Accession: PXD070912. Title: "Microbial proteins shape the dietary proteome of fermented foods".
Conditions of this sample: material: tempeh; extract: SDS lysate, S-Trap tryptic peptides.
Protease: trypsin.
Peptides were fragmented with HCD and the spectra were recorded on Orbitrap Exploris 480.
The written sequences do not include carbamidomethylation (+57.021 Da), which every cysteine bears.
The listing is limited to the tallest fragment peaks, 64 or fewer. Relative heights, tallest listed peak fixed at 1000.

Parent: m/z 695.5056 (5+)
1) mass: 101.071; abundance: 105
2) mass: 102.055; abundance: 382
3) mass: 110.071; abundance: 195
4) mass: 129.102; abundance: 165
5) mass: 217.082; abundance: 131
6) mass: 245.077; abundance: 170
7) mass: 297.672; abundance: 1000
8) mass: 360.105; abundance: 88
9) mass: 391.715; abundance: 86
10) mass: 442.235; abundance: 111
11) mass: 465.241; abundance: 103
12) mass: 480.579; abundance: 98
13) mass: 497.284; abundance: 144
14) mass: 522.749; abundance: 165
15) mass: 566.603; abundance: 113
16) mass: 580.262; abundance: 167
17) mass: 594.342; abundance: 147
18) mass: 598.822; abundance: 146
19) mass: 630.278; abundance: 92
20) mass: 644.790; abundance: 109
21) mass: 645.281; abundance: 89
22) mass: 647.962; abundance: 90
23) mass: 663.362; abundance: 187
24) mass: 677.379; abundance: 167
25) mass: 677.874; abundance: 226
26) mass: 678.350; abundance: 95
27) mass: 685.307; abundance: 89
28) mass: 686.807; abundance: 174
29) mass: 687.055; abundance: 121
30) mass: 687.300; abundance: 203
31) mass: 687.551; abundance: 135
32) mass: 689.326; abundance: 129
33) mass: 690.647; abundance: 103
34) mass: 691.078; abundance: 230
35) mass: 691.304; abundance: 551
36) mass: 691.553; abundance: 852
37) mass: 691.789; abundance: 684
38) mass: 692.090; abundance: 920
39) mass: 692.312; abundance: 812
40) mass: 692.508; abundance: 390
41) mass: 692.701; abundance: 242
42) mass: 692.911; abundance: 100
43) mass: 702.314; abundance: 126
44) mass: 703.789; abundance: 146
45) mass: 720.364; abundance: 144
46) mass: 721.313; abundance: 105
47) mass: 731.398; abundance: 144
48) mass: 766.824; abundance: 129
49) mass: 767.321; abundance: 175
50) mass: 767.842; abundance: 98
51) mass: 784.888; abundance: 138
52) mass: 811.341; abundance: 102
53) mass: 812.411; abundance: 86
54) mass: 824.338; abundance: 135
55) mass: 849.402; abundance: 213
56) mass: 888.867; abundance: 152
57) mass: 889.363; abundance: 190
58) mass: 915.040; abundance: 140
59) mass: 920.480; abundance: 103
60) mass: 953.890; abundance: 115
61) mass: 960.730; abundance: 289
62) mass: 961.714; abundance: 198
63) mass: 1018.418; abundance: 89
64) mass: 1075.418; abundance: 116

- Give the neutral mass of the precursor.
  M = (m/z − 1.00728) × 5 = 3472.492 Da.

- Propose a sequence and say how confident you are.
  RPSHGKHEDDEDEDEEEDQPRPDHPPQRP, 0.99

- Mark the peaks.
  {"101.071": "imm. Q", "102.055": "imm. E", "110.071": "imm. H", "217.082": "int. ED-CO", "245.077": "int. ED", "297.672": "y5++", "360.105": "int. EDD", "391.715": "b7-H2O++", "442.235": "y11+++", "465.241": "b8++", "480.579": "y12+++", "497.284": "y4", "522.749": "b9++", "566.603": "y14+++", "580.262": "b10++", "594.342": "y5", "598.822": "y10++", "644.790": "b11++", "647.962": "y16+++", "663.362": "b6", "720.364": "y12++", "731.398": "y6", "766.824": "b13++", "767.321": "b13++ iso1", "784.888": "y13++", "824.338": "b14++", "849.402": "y14++", "888.867": "b15++", "889.363": "b15++ iso1", "915.040": "b23+++", "960.730": "b24+++", "1075.418": "b18++"}

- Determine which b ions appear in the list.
  b6, b8, b9, b10, b11, b13, b14, b15, b18, b23 and b24.

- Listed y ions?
  y4, y5, y6, y10, y11, y12, y13, y14 and y16.

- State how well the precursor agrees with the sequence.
  Using the theoretical m/z of 695.5053, one obtains an error of +0.5 ppm.